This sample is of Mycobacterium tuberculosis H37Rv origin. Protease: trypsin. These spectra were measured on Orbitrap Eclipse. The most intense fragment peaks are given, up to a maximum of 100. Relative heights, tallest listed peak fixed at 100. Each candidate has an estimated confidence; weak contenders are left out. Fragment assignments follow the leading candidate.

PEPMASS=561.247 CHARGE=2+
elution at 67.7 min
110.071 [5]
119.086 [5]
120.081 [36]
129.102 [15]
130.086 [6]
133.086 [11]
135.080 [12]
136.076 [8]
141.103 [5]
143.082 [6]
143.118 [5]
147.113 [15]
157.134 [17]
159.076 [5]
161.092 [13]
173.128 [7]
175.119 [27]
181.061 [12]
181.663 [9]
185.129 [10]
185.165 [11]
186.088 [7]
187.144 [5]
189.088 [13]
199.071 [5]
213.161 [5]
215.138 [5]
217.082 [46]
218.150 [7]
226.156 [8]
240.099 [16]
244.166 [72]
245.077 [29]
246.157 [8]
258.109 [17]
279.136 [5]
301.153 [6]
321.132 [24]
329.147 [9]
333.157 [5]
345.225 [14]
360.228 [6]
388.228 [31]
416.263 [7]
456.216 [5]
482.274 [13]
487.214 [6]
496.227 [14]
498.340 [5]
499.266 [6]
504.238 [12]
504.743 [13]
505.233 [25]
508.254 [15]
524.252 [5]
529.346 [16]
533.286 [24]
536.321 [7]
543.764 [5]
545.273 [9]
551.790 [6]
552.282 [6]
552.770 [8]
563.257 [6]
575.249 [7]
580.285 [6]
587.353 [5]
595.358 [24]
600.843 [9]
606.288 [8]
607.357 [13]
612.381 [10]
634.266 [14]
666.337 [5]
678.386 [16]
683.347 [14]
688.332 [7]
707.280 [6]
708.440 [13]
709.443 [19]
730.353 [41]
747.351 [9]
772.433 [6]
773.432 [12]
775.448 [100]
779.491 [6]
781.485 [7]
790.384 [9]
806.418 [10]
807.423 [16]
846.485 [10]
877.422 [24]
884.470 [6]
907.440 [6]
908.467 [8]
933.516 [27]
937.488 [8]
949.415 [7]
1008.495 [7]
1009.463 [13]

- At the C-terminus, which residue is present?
  Lysine, i.e. K.

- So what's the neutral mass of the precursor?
  The expression (m/z − 1.00728) × 2 evaluates to 1120.479 Da.

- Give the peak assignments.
  * 120.081 = immonium F
* 129.102 = y1-H2O+
* 130.086 = y1-NH3+
* 147.113 = y1+
* 217.082 = a2+
* 226.156 = y2-H2O+
* 244.166 = y2+
* 245.077 = b2+
* 333.157 = internal FGQ
* 545.273 = y4+
* 730.353 = y6+
* 877.422 = y7+

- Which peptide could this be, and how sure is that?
  DEFGQWDPK
Match probability: 0.99
Next best: none
Likely interfering peptide: LRPDILAQGQQVAAAK/3 at m/z 560.33, with y2+ 218.150, b4+ 482.274, y6+ 587.353, b5+ 595.358, b6+ 708.440, y8+ 772.433